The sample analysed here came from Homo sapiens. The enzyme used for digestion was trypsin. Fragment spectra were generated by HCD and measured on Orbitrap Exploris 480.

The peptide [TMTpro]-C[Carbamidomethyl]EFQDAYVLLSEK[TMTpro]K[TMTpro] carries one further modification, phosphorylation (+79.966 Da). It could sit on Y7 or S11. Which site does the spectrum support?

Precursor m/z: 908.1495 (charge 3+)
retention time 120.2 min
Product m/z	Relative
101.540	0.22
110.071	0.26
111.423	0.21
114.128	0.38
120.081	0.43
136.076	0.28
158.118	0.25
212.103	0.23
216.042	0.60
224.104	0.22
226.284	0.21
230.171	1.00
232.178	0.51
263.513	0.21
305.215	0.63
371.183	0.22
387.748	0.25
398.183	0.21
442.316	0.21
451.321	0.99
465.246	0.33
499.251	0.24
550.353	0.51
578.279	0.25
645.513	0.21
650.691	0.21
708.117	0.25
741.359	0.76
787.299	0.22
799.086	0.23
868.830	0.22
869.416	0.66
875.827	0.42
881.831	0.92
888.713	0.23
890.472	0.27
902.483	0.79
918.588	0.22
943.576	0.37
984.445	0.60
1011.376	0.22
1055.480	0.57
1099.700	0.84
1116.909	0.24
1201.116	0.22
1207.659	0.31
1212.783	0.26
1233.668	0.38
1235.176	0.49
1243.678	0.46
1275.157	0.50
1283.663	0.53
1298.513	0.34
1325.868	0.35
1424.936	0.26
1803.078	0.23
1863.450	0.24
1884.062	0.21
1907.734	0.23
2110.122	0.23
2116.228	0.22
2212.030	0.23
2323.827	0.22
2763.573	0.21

Modified at Y7: [TMTpro]-C[Carbamidomethyl]EFQDAY[Phospho]VLLSEK[TMTpro]K[TMTpro]. Take y4++ at 550.353, y4+ at 1099.700 and y6+ at 1325.868: this evidence fits Y7 and not S11.

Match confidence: 99%
Annotated peaks:
mz,ion
451.321,y1+
1099.700,y4+
902.483,precursor-NH3+++
741.359,b3+
869.416,b4+
305.215,whole tag
984.445,b5+
216.042,Y(ph) immonium
1055.480,b6+
550.353,y4++
120.081,F immonium
1325.868,y6+
1298.513,b7+
465.246,b1+
136.076,Y immonium
1212.783,y5+
1424.936,y7+
442.316,y2++